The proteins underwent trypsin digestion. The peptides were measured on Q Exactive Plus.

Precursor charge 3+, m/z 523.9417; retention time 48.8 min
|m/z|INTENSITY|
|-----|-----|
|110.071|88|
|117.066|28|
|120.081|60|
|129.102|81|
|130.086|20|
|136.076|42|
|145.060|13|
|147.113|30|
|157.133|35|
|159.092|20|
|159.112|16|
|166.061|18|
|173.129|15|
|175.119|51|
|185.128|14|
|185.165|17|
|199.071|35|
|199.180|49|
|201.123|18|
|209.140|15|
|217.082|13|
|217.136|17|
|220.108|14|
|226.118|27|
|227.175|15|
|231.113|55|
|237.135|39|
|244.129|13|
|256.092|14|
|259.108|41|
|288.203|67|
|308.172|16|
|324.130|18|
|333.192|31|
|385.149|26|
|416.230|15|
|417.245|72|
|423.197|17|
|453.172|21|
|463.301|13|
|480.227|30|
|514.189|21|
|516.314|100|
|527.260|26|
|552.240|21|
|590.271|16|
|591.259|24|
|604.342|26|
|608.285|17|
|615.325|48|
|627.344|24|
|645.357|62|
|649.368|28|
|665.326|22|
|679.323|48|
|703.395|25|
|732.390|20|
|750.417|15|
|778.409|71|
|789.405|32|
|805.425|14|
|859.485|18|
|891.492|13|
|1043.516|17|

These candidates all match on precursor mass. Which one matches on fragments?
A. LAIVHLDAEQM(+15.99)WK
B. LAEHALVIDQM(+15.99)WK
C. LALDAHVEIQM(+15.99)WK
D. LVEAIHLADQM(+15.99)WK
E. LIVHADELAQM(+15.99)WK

The answer is E, LIVHADELAQM(+15.99)WK.

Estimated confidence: 99%
Assigned peaks: {"immonium H": 110.071, "y1-H2O": 129.102, "y1-NH3": 130.086, "y1": 147.113, "immonium W": 159.092, "a2": 199.180, "b2": 227.175, "int VHA": 308.172, "int HAD": 324.130, "y2": 333.192, "y3-CH4SO": 416.230, "int VHAD": 423.197, "int HADE": 453.172, "b4": 463.301, "y3": 480.227, "y4-H2O": 590.271, "y4-NH3": 591.259, "y4": 608.285, "y5-CH4SO": 615.325, "b6": 649.368, "y5": 679.323, "a7": 750.417, "b7": 778.409, "b8": 891.492, "y9-CH4SO": 1043.516}